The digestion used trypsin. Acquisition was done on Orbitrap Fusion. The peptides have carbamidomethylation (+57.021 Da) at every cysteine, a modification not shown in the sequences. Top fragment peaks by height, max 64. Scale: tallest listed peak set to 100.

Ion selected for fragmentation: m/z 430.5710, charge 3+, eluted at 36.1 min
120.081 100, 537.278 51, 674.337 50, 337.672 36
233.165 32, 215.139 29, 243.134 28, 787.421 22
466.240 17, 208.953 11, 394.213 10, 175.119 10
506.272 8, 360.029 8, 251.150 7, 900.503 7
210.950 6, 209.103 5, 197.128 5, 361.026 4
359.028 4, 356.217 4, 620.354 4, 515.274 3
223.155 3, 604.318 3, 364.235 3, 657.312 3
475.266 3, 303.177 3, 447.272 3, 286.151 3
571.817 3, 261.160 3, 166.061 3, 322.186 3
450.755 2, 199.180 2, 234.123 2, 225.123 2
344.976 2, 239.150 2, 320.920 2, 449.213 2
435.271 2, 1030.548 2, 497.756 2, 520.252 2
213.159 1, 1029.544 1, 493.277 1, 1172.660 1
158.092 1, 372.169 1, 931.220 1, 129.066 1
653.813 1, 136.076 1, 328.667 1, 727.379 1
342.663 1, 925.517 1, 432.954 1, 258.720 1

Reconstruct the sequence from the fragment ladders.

In neutral form, the 3+ precursor at m/z 430.5710 has a mass of 1288.691 Da.

The y series is read from the C-terminus and starts from water plus a proton (19.018):
y1 175.119: +156.101 = R
y2 303.177: +128.058 = Q
y3 466.240: +163.063 = Y
y4 537.278: +71.038 = A
y5 674.337: +137.059 = H
y6 787.421: +113.084 = L/I
y7 900.503: +113.082 = L/I
y8 1029.544: +129.041 = E
The gap from the last y ion to the whole peptide (MH+) is 260.15, which corresponds to a gap that fits F + L/I (order open)

These steps get as far as [260.15 Da]ELLHAYQR, leaving the gaps open. Read L as L or I.

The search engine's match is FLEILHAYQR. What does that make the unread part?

Gap 260.15 -> FL (260.152)
Total: 1288.693 Da calculated, 1288.691 Da from the precursor.

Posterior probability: 99%
Annotated peaks: [(120.081, "imm F"), (136.076, "imm Y"), (158.092, "y1-NH3"), (175.119, "y1"), (209.103, "HA internal"), (215.139, "LE-CO internal"), (223.155, "LH-CO internal"), (225.123, "LE-H2O internal"), (233.165, "a2"), (243.134, "LE internal"), (251.150, "LH internal"), (261.160, "b2"), (286.151, "y2-NH3"), (303.177, "y2"), (322.186, "LHA internal"), (337.672, "y5^2"), (356.217, "LEI internal"), (364.235, "ILH internal"), (372.169, "HAY internal"), (394.213, "y6^2"), (435.271, "ILHA internal"), (449.213, "y3-NH3"), (450.755, "y7^2"), (466.240, "y3"), (493.277, "EILH internal"), (506.272, "y8-H2O^2"), (515.274, "y8^2"), (520.252, "y4-NH3"), (537.278, "y4"), (571.817, "y9^2"), (657.312, "y5-NH3"), (674.337, "y5"), (787.421, "y6"), (900.503, "y7"), (1029.544, "y8"), (1030.548, "y8 iso1")]